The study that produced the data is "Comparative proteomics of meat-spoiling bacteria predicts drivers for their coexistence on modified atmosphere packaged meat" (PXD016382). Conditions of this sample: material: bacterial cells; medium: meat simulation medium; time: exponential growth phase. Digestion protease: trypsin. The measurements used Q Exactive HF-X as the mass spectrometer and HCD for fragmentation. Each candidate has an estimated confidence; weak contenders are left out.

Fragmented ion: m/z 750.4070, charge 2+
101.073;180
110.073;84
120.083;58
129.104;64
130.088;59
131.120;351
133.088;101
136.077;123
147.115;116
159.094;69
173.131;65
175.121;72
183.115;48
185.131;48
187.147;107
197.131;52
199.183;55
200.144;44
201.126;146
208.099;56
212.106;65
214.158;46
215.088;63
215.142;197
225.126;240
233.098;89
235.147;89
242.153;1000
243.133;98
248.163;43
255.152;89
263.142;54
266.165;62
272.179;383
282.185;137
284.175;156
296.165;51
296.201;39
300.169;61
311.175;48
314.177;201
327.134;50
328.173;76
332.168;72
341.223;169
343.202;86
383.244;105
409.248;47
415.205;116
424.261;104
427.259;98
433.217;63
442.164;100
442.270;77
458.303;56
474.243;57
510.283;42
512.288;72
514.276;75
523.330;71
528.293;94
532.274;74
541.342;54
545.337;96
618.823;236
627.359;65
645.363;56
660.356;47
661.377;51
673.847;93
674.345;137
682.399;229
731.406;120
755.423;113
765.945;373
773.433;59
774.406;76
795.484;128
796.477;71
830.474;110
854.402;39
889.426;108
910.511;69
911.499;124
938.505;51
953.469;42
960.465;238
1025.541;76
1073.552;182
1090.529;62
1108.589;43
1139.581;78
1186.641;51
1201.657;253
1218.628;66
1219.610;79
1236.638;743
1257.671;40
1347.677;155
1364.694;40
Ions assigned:
ion	m/z
immonium H	110.073
immonium Y	136.077
y1	175.121
a2	215.142
b2-H2O	225.126
b2	243.133
b3-H2O	296.165
b3	314.177
b4-H2O	409.248
b4	427.259
y4	532.274
y5	645.363
y6	774.406
y7	889.426
y8	960.465
y9	1073.552
y10	1186.641
y11	1257.671
Putative peptide: ELALLADELGYHR - highly likely, 90%
Chemical formula: C67H106N18O21 | Mass error: +14.3 ppm | Bond coverage: 9 of 12 | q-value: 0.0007 | Observed mass: 1498.799 Da
Probably co-isolated: LQVTVMTIQPNDDIGLEVHK [z=3] - y1 147.115, b2 242.153, y2 284.175, b3 341.223, y3 383.244, b4 442.270, y4 512.288, b5 541.342, y6 682.399, b7 773.433, y7 795.484, y8 910.511, y9 1025.541, y10 1139.581, y11 1236.638, y12 1364.694